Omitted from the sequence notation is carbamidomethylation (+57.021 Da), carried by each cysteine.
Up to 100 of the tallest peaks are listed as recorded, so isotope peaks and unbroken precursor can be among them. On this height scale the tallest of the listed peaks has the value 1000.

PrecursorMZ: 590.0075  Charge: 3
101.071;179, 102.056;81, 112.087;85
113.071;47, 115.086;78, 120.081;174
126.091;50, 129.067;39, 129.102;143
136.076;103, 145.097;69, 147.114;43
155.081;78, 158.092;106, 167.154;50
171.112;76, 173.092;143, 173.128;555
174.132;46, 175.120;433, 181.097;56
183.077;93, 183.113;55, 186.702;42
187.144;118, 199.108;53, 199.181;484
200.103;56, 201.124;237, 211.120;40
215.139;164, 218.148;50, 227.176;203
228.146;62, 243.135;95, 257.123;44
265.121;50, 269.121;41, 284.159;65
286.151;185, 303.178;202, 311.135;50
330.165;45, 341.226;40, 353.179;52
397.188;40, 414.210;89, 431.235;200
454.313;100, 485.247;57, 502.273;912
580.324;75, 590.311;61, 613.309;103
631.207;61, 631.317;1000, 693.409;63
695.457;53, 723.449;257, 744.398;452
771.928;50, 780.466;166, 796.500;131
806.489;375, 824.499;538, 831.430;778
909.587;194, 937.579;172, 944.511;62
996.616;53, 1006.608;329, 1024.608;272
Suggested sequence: LLARPTATLSLEAQQR - 99%
Molecular formula: C76H134N24O24; Theoretical neutral mass: 1767.0003 Da; Mass error: +0.2 ppm; Intensity explained: 85%; Bonds covered: 11 of 15; Order taken from the database: A3-R4, P5-A7
Ions assigned:
175.12 y1
303.18 y2
431.24 y3
502.27 y4
631.32 y5
744.40 y6
831.43 y7
944.51 y8
227.18 b2
454.31 b4
723.45 b7
824.50 b8
937.58 b9
1024.61 b10
158.09 y1-17
286.15 y2-17
414.21 y3-17
485.25 y4-17
613.31 y5-18
806.49 b8-18
1006.61 b10-18
199.18 a2
695.46 a7
796.50 a8
909.59 a9
996.62 a10
145.10 int TA-28
155.08 int TA-18
171.11 int PT-28
173.09 int TA
173.13 int LS-28
181.10 int PT-18
183.11 int LS-18
187.14 int TL-28
199.11 int PT
200.10 int AQ
201.12 int LS
215.14 int TL
228.15 int AR
243.14 int LE
257.12 int QQ
330.17 int SLE
101.07 imm(Q)
102.06 imm(E)
112.09 imm(R-17)
174.13 int LS-28 isotope

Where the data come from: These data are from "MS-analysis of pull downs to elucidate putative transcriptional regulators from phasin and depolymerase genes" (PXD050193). In terms of species, the sample is from Cupriavidus necator H16. Experimental condition: strain: Re2058/pCB113 (derived from H16); material: promoter pull-down eluate from crude protein extract; medium: mineral salts medium with canola oil and urea; treatment: promoter DNA pull-down. Proteolysis: trypsin. MS used: Q Exactive HF. Fragments with a clear isotope pattern were recalculated as singly charged ions.